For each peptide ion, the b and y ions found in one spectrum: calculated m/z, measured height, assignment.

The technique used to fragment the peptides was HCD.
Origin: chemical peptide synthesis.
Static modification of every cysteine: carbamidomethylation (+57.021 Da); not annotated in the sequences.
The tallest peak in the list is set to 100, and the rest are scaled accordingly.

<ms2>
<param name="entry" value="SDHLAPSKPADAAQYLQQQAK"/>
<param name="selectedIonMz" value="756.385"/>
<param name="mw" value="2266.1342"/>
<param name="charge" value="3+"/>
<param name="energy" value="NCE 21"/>
<mass>147.113 218.150 340.125 346.208 453.209 474.267 503.769 524.246 560.275 595.794 602.326 631.312 632.320 695.341 715.410 716.365 776.873 833.415 836.426 872.455 878.473 897.444 907.973 961.474 964.515 1006.532 1025.503 1061.022 1077.569 1148.606 1261.617</mass>
<I>10 10 35 10 60 20 15 80 10 15 30 35 10 55 35 20 50 25 10 100 45 15 90 10 30 20 10 15 10 5 5</I>
<ion>"y1" "y2" "b3" "y3" "b4" "y4" "y8++" "b5" "b11++" "b12++" "y5" "b13++" "y11++" "b14++" "y6" "y13++" "b15++" "b16++" "b8" "y16++" "y7" "b17++" "y17++" "b18++" "y18++" "y8" "b19++" "b20++" "y9" "y10" "b13"</ion>
</ms2>

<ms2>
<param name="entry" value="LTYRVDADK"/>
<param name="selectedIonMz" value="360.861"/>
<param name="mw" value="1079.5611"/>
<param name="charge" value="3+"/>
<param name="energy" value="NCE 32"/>
<mass>147.113 215.139 262.140 333.177 352.190 433.722 448.204 484.246 547.272 703.373 866.437</mass>
<I>100 9 42 42 3 29 8 41 8 7 4</I>
<ion>"y1" "b2" "y2" "y3" "y6++" "y7++" "y4" "y8++" "y5" "y6" "y7"</ion>
</ms2>

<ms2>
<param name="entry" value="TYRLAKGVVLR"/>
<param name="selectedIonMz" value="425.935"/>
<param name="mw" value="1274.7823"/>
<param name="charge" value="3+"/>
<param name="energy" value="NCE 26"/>
<mass>175.119 194.139 243.674 265.118 267.655 272.184 288.203 303.174 336.232 367.221 371.750 387.271 395.732 421.219 428.292 445.266 486.340 494.801 506.343 534.303 543.361 551.343 587.875 605.341 671.456 733.436 790.457</mass>
<I>10 2 3 3 1 2 15 2 15 20 2 65 20 7 2 16 17 2 13 7 100 1 13 45 6 14 3</I>
<ion>"y1" "y3++" "y4++" "b2" "b4++" "y5++" "y2" "b5++" "y6++" "b6++" "y7++" "y3" "b7++" "b3" "y8++" "b8++" "y4" "b9++" "y9++" "b4" "y5" "b10++" "y10++" "b5" "y6" "b6" "b7"</ion>
</ms2>